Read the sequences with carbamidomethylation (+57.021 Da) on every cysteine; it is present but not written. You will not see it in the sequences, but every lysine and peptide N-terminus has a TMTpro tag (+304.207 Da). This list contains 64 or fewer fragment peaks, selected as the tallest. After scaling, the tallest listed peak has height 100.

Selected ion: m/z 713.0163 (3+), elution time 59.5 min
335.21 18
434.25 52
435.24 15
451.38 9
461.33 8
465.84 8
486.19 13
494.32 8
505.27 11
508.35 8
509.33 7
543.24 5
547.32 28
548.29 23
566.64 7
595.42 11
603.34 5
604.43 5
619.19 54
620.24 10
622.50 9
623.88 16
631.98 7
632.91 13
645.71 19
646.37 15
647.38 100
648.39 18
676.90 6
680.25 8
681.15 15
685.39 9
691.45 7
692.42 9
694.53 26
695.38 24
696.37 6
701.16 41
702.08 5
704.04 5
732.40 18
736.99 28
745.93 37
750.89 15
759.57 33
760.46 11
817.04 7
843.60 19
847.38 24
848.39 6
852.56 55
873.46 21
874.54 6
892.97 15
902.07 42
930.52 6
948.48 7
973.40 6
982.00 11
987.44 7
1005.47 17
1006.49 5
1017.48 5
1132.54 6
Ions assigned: {"y2": 335.21, "y3": 434.25, "y3 13C": 435.24, "b2": 461.33, "y8-H2O²⁺ or b6²⁺": 465.84, "y9-H2O²⁺": 494.32, "y4": 505.27, "b9²⁺ or y11-H2O²⁺": 595.42, "y11²⁺": 604.43, "y5": 619.19, "y5 13C": 620.24, "y12-H2O²⁺": 623.88, "y12²⁺": 632.91, "b10²⁺": 645.71, "b3": 647.38, "b3 13C": 648.39, "b11-H2O²⁺": 694.53, "y6": 732.40, "y14-H2O²⁺": 736.99, "y14²⁺": 745.93, "b12-H2O²⁺": 750.89, "b12²⁺": 759.57, "b13²⁺": 817.04, "b14-H2O²⁺": 843.60, "y7": 847.38, "y7 13C": 848.39, "b14²⁺": 852.56, "b5": 873.46, "b5 13C": 874.54, "b15-H2O²⁺": 892.97, "b15²⁺": 902.07, "b6": 930.52, "y8": 948.48, "b16²⁺": 982.00, "y9-H2O": 987.44, "y9": 1005.47, "y9 13C": 1006.49, "b7": 1017.48, "b8": 1132.54}
Best candidate: GVWPEGSDGTDINAVCR
Certainty: 99%
Close rivals: none in contention
Cleavages seen: 14 of 16
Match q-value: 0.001
Protein match: Echinoderm microtubule-associated protein-like 1 (EML1, O00423)
Neutral mass: 2136.027 Da
Cleavage: one end was not made by the enzyme
Order taken from the database: G1-V2, P4-E5

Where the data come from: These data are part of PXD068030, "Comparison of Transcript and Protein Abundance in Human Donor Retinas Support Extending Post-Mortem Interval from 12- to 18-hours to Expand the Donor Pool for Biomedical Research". The sample was sourced from Homo sapiens. Recorded for this sample: material: retina (macular punch inferior to fovea); mixed in multiplex: post-mortem interval 12 h and 18 h, 7 donors; fraction: high pH fraction 20% acetonitrile. Proteins were proteolysed with trypsin. MS/MS on Orbitrap Eclipse, fragmentation by CID. Expect fragment mass errors of up to 0.5 m/z.